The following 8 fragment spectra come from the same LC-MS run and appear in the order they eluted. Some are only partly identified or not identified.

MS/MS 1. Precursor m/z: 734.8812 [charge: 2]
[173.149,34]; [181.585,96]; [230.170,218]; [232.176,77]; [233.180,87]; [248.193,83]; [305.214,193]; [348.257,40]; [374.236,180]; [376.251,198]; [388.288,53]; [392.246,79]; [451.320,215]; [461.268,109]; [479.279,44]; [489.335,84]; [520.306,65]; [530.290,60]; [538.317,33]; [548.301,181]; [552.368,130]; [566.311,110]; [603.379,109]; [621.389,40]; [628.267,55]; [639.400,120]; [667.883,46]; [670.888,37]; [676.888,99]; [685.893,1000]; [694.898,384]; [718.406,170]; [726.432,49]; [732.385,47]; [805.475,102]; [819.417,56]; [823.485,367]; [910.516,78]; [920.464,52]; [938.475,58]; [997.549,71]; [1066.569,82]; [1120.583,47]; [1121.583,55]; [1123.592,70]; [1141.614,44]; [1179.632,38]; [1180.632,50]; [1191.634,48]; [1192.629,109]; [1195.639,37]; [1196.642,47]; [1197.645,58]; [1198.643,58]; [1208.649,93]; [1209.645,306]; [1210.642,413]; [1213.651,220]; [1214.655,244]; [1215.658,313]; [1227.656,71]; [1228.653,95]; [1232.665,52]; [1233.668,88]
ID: (+304.21)-SSS(+79.97)PSSTK(+304.21)
Match confidence: 0.55
Alternatives: (+304.21)-S(+79.97)SSPSSTK(+304.21) - 0.30; (+304.21)-SS(+79.97)SPSSTK(+304.21) - 0.10
Positional isomers that this scan does not fully resolve.
Protein: Rhoptry-associated protein 1 (PF3D7_1410400, Q8ILZ1)
Marked peaks under the best match:
685.893 p-98^2+
823.485 y5
451.320 y1
305.214 intact tag
548.301 b3-98
552.368 y2
639.400 y3
461.268 b2-18
805.475 y5-18
392.246 b1
819.417 b6-98
628.267 b3-18
920.464 b7-98
726.432 y4
732.385 b5-98
479.279 b2
621.389 y3-18

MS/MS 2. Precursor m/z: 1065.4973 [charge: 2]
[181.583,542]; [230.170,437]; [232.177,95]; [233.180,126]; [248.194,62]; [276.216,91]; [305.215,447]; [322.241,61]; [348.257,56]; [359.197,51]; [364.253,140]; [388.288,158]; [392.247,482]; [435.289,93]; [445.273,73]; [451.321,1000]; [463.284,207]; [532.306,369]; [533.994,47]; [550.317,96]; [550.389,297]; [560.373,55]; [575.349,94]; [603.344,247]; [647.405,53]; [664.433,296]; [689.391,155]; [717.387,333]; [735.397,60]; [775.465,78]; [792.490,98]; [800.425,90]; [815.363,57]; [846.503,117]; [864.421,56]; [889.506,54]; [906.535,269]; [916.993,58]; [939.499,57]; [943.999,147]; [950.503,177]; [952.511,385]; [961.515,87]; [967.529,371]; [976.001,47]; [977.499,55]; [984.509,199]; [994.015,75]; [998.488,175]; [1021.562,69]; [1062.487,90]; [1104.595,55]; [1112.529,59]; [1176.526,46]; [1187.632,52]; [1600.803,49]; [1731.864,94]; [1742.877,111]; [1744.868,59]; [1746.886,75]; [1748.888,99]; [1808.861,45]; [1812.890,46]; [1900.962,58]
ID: (+304.21)-SAS(+79.97)ANM(+15.99)M(+15.99)DNQNVK(+304.21)
Match confidence: 0.99
Modifications: a TMTpro tag on the N-terminus, phosphorylation on S3, oxidation on M6, oxidation on M7 and a TMTpro tag on K13; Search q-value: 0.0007; Protein: J domain-containing protein (PF3D7_1142100, Q8IHU4); Residues whose order the peaks leave open: S3-N5
Marked peaks:
451.321 y1
392.247 b1
305.215 intact tag
532.306 b3-98
717.387 b5-98
550.389 y2
664.433 y3
906.535 y5
603.344 b4-98
463.284 b2
364.253 a1
792.490 y4
435.289 a2
775.465 y4-17
445.273 b2-18
1021.562 y6
815.363 b5
864.421 b6-98
1104.595 y7-64
889.506 y5-17
647.405 y3-17

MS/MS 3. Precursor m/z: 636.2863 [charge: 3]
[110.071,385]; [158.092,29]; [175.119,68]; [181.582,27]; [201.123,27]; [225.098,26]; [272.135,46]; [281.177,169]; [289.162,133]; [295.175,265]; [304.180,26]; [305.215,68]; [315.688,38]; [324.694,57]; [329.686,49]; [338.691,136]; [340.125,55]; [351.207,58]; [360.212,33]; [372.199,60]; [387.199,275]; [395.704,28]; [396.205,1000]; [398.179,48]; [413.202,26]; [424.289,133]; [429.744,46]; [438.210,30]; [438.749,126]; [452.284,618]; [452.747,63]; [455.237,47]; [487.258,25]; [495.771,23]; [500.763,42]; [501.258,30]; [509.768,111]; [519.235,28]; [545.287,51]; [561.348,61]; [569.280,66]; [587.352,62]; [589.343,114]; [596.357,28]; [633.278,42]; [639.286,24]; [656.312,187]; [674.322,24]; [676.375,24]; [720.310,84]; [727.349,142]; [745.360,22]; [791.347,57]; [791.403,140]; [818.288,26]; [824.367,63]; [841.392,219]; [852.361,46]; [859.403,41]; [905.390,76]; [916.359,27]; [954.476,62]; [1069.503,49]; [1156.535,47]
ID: (+304.21)-FHSDINASNM(+15.99)T(+79.97)NR
Match confidence: 0.98
Modifications: a TMTpro tag on the N-terminus, oxidation on M10 and phosphorylation on T11; Protein: Cyclin-dependent kinase 2 homolog (PF3D7_0415300, Q8I1T4); Residues whose order the peaks leave open: S8-T11
Marked peaks:
396.205 b4^2+
452.284 b1
110.071 imm H
387.199 b4-18^2+
295.175 b2^2+
791.403 b4
338.691 b3^2+
289.162 y2
424.289 a1
589.343 b2
509.768 b6^2+
720.310 y6-98
905.390 y8-98
175.119 y1
305.215 intact tag
452.747 b5^2+
561.348 a2
372.199 y3-98
791.347 y7-98
340.125 int. HSD
545.287 b7^2+
329.686 b3-18^2+
272.135 y2-17
500.763 b6-18^2+
633.278 y5-98
501.258 b6-17^2+
158.092 y1-17
519.235 y4-98
225.098 int. HS
818.288 y6
676.375 b3

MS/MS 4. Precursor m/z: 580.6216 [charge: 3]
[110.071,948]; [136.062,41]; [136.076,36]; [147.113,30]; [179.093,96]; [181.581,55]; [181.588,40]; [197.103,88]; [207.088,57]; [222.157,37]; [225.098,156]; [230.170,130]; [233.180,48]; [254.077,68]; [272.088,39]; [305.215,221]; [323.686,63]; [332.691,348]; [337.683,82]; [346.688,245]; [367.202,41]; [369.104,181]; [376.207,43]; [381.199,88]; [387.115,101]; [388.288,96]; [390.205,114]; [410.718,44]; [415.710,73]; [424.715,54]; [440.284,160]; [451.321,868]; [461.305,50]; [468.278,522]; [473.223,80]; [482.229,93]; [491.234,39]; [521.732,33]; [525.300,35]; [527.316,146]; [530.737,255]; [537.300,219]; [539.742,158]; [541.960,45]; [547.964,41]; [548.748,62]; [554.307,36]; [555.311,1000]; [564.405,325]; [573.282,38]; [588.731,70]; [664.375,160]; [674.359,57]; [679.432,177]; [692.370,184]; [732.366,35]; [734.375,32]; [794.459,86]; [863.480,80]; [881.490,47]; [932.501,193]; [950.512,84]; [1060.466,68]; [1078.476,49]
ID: (+304.21)-YSHS(+79.97)SDDIK(+304.21)
Match confidence: 0.70
Alternatives: (+304.21)-YSHSS(+79.97)DDIK(+304.21) - 0.30
Positional isomers that this scan does not fully resolve.
Protein: Myosin E, putative (PF3D7_0613900, C6KSY1)
Marked peaks under the best match:
555.311 b2
110.071 imm H
451.321 y1
468.278 b1
564.405 y2
346.688 b3^2+
305.215 intact tag
537.300 b2-18
692.370 b3
679.432 y3
440.284 a1
664.375 a3
539.742 b7-98^2+
225.098 int. SH
527.316 a2
482.229 b6-98^2+
381.199 b4-98^2+
197.103 int. SH-28
794.459 y4
950.512 y6-98
337.683 b3-18^2+
863.480 y5-18
588.731 b7^2+
674.359 b3-18
207.088 int. SH-18
424.715 b5-98^2+
1078.476 b7-98
881.490 y5
547.964 p-98^3+
136.076 imm Y

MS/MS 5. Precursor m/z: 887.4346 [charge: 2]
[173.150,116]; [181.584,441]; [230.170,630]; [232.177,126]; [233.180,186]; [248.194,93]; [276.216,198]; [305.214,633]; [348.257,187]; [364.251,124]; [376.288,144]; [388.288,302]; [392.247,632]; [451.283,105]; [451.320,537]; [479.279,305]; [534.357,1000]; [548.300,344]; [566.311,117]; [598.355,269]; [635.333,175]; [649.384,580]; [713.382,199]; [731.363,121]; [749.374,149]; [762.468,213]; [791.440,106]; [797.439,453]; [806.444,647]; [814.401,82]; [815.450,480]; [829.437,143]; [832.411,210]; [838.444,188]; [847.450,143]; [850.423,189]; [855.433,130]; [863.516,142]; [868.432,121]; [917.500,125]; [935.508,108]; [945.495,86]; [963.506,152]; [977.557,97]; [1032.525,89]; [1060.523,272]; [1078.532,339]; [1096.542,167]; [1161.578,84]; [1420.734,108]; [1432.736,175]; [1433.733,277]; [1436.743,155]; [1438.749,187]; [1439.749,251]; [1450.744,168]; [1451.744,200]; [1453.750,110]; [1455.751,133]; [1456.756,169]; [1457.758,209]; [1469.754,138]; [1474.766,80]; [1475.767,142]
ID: (+304.21)-SSSS(+79.97)NTIDM(+15.99)K(+304.21)
Match confidence: 0.75
Alternatives: (+304.21)-SSSSNT(+79.97)IDM(+15.99)K(+304.21) - 0.20
Positional isomers that this scan does not fully resolve.
Protein: MATH and LRR domain-containing protein PFE0570w (PFE0570w, Q8I3Z1)
Marked peaks under the best match:
534.357 y2-64
305.214 intact tag
392.247 b1
649.384 y3-64
451.320 y1
548.300 b3-18
1078.532 b8-98
479.279 b2
598.355 y2
762.468 y4-64
713.382 y3
850.423 b6-98
838.444 p-98^2+
635.333 b4-98
963.506 b7-98
749.374 b5-98
863.516 y5-64
855.433 p-64^2+
364.251 a1
566.311 b3
451.283 a2
977.557 y6-64

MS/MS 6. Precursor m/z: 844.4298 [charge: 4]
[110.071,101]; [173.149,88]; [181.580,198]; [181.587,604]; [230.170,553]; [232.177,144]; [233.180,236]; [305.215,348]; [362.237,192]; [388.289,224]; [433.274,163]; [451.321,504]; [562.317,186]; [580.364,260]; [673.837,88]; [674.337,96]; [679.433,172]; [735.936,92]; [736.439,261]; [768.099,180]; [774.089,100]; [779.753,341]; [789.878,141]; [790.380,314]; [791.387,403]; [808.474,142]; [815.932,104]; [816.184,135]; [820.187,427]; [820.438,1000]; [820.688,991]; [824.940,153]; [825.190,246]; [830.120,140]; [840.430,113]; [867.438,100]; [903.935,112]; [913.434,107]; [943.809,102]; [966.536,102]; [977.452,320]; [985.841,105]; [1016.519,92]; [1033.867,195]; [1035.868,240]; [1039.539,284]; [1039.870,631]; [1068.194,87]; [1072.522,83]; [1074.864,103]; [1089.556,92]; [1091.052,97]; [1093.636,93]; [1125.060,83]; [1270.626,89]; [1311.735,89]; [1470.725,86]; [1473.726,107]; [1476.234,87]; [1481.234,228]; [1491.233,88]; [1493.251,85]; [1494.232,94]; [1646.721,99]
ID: (+304.21)-GAEGGDADNVRYS(+79.97)IDK(+304.21)TEEVEK(+304.21)
Match confidence: 0.99
Modifications: a TMTpro tag on the N-terminus, phosphorylation on S13, a TMTpro tag on K16 and a TMTpro tag on K22; Protein: E3 ubiquitin-protein ligase CHIP (PF3D7_0707700, Q8IC12); Residues whose order the peaks leave open: G4-D6, A7-D8, N9-R11, Y12-D15, K16-E18
Marked peaks:
451.321 y1
791.387 b6
305.215 intact tag
977.452 b8
580.364 y2
362.237 b1
562.317 b3
679.433 y3
433.274 b2
808.474 y4
789.878 b13-98^2+
903.935 b15-98^2+
674.337 b11^2+ M+1
735.936 y7^2+
673.837 b11^2+

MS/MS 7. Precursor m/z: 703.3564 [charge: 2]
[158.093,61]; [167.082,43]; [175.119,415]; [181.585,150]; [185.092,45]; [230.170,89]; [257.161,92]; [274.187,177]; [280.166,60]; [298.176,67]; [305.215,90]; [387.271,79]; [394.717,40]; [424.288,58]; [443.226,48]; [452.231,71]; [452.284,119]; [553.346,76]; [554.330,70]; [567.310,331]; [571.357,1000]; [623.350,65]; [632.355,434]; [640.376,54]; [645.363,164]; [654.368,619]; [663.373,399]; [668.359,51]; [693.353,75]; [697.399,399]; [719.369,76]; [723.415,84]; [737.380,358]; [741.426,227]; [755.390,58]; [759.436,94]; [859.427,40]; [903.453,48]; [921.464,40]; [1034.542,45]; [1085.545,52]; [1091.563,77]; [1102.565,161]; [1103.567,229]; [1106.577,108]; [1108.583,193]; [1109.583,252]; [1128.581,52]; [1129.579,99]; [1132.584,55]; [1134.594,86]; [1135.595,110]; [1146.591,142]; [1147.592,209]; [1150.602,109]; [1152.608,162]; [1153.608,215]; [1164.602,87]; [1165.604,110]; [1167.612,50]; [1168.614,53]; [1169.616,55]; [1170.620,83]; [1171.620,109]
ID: (+304.21)-FDTS(+79.97)PSIVR
Match confidence: 0.98
Modifications: a TMTpro tag on the N-terminus and phosphorylation on S4; Protein: Serine/arginine-rich splicing factor 12 (PF3D7_0503300, Q8I468); Residues whose order the peaks leave open: P5-S6
Marked peaks:
571.357 y5
654.368 p-98^2+
175.119 y1
737.380 b4-98
567.310 b2
741.426 y7-98
274.187 y2
452.284 b1
257.161 y2-17
305.215 intact tag
387.271 y3
553.346 y5-18
554.330 y5-17
298.176 int. PSI
158.093 y1-17
280.166 int. PSI-18
424.288 a1
640.376 y6-98
668.359 b3
1034.542 b7-98
185.092 int. PS
167.082 int. PS-18
921.464 b6-98

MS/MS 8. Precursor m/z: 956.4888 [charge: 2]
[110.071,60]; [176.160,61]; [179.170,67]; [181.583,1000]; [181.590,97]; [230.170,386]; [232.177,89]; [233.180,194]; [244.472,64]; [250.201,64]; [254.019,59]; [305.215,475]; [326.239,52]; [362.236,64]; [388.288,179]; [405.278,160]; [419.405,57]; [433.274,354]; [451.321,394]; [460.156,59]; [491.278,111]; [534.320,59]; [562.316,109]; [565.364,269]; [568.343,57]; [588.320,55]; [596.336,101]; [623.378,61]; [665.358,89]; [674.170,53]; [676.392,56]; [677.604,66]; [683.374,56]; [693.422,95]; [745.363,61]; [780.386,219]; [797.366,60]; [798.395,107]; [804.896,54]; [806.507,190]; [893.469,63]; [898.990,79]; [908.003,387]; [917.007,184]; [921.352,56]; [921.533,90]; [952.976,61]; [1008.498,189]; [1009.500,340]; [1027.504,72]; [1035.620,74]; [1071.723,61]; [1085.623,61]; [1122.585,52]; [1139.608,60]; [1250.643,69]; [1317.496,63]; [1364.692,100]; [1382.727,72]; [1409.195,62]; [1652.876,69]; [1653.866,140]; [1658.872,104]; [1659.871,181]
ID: (+304.21)-QYS(+79.97)DIDLQNK(+304.21)
Match confidence: 0.99
Modifications: a TMTpro tag on the N-terminus, phosphorylation on S3 and a TMTpro tag on K10; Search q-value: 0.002; Protein: Subtilisin-like protease 2 (SUB2, Q8IHZ5); Residues whose order the peaks leave open: S3-I5
Marked peaks:
305.215 intact tag
451.321 y1
433.274 b1
565.364 y2
780.386 b4-98
806.507 y4
1008.498 b6-98
405.278 a1
596.336 b2
693.422 y3
921.533 y5
665.358 b3-98
893.469 b5-98
568.343 a2
676.392 y3-17

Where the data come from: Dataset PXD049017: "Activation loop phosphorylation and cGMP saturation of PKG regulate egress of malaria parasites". The biological material was derived from Plasmodium falciparum 3D7. Experimental condition: strain: 3D7; material: schizonts; treatment: compound 2 for 2 h then washout for 15 min; extract: phosphopeptides (SMOAC TiO2 and Fe-NTA), high pH reversed-phase fraction; tmt mix: PKG-GFP control, pkg T695A and pkg T695E lines (rapamycin treated), 3 biological x 2 technical replicates; fraction: 4. Proteins were cut into peptides with trypsin. The fragmentation method was HCD, and the measurements were made on Orbitrap Eclipse.